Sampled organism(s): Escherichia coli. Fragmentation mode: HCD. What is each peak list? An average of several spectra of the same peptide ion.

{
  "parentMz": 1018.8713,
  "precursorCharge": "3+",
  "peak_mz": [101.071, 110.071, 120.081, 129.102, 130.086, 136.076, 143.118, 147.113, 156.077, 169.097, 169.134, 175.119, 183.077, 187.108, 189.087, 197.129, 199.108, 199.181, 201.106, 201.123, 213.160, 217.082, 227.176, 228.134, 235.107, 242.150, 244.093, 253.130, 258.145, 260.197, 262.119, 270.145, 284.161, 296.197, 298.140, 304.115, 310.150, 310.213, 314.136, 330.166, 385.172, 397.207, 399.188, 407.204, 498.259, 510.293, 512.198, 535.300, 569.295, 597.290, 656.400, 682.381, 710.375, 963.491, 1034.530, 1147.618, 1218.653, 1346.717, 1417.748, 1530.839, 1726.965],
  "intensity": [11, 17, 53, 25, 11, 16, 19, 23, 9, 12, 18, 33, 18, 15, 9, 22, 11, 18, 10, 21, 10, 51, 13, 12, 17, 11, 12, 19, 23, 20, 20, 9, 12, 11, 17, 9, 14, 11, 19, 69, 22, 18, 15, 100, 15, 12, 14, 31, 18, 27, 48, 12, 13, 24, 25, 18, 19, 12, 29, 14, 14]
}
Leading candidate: TDLISVAVEPTDSPVIAQALAGEEIKPGPH
P(correct): 99%
Other contenders: none
Mods: none; Formula: C135H220N34O46; Theoretical neutral mass: 3053.5921 Da; Explained intensity: 51%; Cleavages seen: 15 of 29; Protein match: Cysteine synthase A (cysK, P0ABK5); Protein positions: 196-225; Protein's organism: Escherichia coli; Residues the ladder does not order: T1-D2, I4-S13, P14-V15, G22-I25
Marked peaks: 101.071 Q immonium, 110.071 H immonium, 156.077 y1, 189.087 a2, 217.082 b2, 242.150 int LAG, 253.130 y2, 258.145 int SVA, 284.161 int SPV, 304.115 int TDS, 310.150 y3, 310.213 int PVI, 314.136 int PTD, 330.166 b3, 397.207 int AVEP, 399.188 int DSPV, 407.204 y4, 535.300 y5, 597.290 int PTDSPV, 682.381 b7-H2O, 963.491 y9, 1034.530 y10, 1147.618 y11, 1218.653 y12, 1346.717 y13, 1417.748 y14, 1530.839 y15, 1726.965 y17